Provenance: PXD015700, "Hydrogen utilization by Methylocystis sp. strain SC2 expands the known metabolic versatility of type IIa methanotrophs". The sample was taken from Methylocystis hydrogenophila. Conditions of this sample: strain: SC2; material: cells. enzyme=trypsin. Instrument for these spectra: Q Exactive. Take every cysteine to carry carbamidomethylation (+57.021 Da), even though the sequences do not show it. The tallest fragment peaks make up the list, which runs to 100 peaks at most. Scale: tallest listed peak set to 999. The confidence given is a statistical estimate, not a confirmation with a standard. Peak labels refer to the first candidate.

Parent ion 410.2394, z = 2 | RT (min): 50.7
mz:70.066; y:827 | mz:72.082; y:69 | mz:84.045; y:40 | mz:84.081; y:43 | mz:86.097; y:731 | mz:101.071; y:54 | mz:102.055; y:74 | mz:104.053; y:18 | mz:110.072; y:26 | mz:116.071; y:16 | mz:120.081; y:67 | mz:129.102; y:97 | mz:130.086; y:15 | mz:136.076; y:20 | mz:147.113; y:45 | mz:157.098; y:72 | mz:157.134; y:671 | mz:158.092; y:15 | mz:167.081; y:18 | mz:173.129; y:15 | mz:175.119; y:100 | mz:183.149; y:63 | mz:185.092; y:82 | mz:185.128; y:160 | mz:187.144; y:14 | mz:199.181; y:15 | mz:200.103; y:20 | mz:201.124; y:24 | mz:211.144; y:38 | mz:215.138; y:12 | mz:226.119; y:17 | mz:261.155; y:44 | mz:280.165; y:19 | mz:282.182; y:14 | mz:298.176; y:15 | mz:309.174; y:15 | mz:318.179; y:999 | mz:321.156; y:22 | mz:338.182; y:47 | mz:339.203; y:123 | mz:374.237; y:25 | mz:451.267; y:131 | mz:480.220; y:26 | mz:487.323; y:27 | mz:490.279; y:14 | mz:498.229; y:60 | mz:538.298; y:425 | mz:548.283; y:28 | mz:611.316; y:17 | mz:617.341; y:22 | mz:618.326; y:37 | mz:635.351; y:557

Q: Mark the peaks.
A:
70.066  P immonium
86.097  L/I immonium
136.076  Y immonium
157.098  int. PS-CO
157.134  a2
158.092  y1-NH3
167.081  int. PS-H2O
173.129  int. SL-CO
175.119  y1
183.149  int. LP-CO
185.092  int. PS
185.128  b2
201.124  int. SL
211.144  int. LP
280.165  int. LPS-H2O
282.182  b3
298.176  int. LPS
309.174  y5-H2O²⁺
318.179  y5²⁺
321.156  y2-NH3
338.182  y2
451.267  y3
538.298  y4
617.341  y5-H2O
618.326  y5-NH3
635.351  y5

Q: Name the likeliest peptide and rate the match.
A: {"ALPSLYR": "98%"}

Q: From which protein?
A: Circularly permuted type 2 ATP-grasp protein (F7D13_13610, A0ABX6EMB2, Methylocystis rosea), residues 196 to 202 (not unique: other genes encoding it, 1).

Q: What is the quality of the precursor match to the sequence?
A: Calculated m/z: 410.2398; error: -1.0 ppm.